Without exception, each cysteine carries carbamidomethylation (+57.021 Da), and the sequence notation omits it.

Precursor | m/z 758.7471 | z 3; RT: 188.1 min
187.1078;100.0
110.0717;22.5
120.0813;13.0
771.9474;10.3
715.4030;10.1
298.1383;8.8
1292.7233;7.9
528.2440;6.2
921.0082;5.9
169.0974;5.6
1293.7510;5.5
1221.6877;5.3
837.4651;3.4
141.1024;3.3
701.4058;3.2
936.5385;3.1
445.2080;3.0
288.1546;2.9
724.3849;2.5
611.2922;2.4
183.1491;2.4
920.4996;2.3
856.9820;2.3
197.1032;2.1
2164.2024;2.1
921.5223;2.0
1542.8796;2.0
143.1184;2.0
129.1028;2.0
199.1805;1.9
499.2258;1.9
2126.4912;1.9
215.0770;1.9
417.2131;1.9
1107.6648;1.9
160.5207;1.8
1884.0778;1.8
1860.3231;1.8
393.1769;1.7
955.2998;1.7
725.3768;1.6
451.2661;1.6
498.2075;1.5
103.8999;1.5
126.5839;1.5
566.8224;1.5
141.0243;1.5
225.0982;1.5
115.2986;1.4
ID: LLSHCLLVTLAAHLPAEFTPA, probability 99%
Modified residues: only the fixed ones | Calculated monoisotopic mass: 2273.2242 Da | Mass error: -2.1 ppm | Protein: Hemoglobin subunit alpha (HBA1, P69905) | Location: 101-121 | Taxon: Homo sapiens | Termini: one end was not made by the enzyme
Ions assigned:
187.1078  y2+
288.1546  y3+
451.2661  b4+
611.2922  b5+
724.3849  b6+
837.4651  b7+
936.5385  b8+
1221.6877  b11+
1292.7233  b12+
715.4030  b13++
1542.8796  b14+
771.9474  b14++
920.4996  b17++
169.0974  y2-H2O+
417.2131  y4-H2O+
566.8224  b10-H2O++
199.1805  a2+
197.1032  int(SH-CO)
225.0982  int(SH)
298.1383  int(PAE)
445.2080  int(PAEF)
110.0717  H immonium
120.0813  F immonium

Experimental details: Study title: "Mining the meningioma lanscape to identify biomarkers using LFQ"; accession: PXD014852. The specimen is from Homo sapiens. Conditions of this sample: material: brain tumor tissue; clinical group: meningioma. Proteolysis was carried out with trypsin. Which instrument and fragmentation? Q Exactive and HCD.